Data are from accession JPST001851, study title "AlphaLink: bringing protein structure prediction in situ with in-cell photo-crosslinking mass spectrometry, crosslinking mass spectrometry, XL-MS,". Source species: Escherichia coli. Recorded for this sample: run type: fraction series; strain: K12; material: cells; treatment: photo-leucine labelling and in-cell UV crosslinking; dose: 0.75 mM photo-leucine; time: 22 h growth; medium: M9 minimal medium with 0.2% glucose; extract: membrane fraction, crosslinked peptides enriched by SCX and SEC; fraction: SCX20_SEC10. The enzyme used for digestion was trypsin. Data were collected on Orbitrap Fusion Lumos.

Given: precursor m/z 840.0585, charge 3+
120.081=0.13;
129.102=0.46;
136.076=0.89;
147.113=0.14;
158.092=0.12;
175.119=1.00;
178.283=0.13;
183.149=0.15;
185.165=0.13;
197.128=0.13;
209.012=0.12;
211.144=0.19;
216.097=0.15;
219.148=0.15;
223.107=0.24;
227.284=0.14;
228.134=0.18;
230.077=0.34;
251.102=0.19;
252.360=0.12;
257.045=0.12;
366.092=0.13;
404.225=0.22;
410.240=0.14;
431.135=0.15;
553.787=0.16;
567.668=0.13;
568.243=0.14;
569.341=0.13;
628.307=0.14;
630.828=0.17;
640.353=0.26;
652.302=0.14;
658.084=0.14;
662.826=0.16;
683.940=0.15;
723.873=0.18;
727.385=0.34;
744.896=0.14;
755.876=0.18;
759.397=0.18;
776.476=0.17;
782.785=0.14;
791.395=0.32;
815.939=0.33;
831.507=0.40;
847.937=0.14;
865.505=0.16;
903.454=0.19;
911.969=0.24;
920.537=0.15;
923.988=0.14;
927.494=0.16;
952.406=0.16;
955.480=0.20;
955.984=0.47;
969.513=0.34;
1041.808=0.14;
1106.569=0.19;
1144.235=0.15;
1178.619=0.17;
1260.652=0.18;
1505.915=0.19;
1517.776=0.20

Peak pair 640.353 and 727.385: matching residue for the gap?
Gap: 87.032 | Match: serine (S) | Residue mass: 87.032

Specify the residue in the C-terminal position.
Residue: arginine (R).

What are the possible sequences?
YSDNESQLASVM[+15.9949]AHEISHVTQR [secure, 99%]

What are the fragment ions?
136.076  immonium Y
158.092  y1-NH3
175.119  y1
223.107  a2
251.102  b2
404.225  y3
553.787  y9++
630.828  y11-CH4SO++
640.353  y5
662.826  y11++
723.873  y13-CH4SO++
727.385  y6
755.876  y13++
759.397  y14-CH4SO++
791.395  y14++
815.939  y15-CH4SO++
847.937  y15++
903.454  y16-NH3++
911.969  y16++
955.480  y17++
969.513  y8
1106.569  y9
1260.652  y11-CH4SO
1517.776  y14-CH4SO

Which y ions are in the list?
y1, y3, y5, y6, y8, y9, y11, y13, y14, y15, y16 and y17.

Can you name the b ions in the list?
b2.

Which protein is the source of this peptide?
Beta-barrel assembly-enhancing protease (bepA, Q8XAD2), residues 123 to 144.